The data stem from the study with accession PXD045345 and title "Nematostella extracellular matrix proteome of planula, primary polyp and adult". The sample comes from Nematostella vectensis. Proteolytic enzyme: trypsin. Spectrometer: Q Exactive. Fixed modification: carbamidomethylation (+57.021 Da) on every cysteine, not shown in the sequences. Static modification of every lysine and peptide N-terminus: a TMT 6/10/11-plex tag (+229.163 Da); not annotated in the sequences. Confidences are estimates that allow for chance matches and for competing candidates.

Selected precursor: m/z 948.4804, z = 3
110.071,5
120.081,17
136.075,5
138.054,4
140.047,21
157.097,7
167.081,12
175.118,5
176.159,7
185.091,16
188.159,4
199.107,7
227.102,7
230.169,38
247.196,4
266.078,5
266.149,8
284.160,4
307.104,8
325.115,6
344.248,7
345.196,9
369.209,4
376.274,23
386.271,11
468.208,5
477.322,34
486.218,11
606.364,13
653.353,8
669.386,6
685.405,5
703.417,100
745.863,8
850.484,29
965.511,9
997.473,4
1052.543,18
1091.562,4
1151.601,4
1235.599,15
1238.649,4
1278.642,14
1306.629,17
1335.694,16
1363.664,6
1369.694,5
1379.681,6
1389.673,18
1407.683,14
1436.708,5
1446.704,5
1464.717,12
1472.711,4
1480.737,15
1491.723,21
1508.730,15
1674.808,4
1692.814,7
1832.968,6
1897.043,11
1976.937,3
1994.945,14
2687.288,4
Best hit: RPGEGMFSSGATTPSVSDFPETK (prob. 99%)
Error: -0.7 ppm
Share of listed intensity explained: 72%
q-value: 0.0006
Annotated peaks:
y4: 703.417
whole tag: 230.169
y2: 477.322
y5: 850.484
y1: 376.274
b12-H2O: 1389.673
y7: 1052.543
b11: 1306.629
immonium F: 120.081
y10: 1335.694
internal PS: 185.091
b10: 1235.599
b13: 1508.730
a13: 1480.737
b12: 1407.683
a11: 1278.642
y3: 606.364
internal PS-H2O: 167.081
b1: 386.271
internal PSVSD: 486.218
y6: 965.511
b13-H2O^2+: 745.863
internal PSV-H2O: 266.149
internal PS-CO: 157.097
internal TP: 199.107
internal PE: 227.102
b15: 1692.814
a12: 1379.681
b4: 669.386
y4-H2O: 685.405
internal PSV: 284.160
b15-H2O: 1674.808
y8: 1151.601
y9: 1238.649
b18^2+: 997.473